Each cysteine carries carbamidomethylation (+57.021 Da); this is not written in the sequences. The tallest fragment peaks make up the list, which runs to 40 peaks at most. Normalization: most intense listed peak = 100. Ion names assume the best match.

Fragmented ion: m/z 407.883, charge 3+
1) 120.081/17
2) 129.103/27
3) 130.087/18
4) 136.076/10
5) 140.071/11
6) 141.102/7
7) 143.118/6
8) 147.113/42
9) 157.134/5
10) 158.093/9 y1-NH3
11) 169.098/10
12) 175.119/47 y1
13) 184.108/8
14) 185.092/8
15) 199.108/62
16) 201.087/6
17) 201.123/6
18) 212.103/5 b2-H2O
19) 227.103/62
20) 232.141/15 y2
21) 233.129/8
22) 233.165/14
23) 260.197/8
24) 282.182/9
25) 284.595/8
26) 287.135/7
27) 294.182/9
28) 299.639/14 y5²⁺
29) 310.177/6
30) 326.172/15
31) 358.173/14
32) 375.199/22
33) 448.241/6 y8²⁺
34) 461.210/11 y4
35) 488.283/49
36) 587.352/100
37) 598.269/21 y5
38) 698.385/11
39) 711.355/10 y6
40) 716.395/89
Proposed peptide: QTPALIHNDGR
How sure: 99%
Elemental formula: C51H84N18O17
Calculated mass: 1220.6262 Da
Intensity explained: 17%
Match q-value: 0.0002
Order not fixed by the main ion series: Q1-P3, A4-L5, N8-D9

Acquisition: Taxonomy: Moorella thermoacetica ATCC 39073. Sample details: strain: ATCC 39073. Enzyme: trypsin. Instrument and fragmentation method: Orbitrap Fusion Lumos, HCD.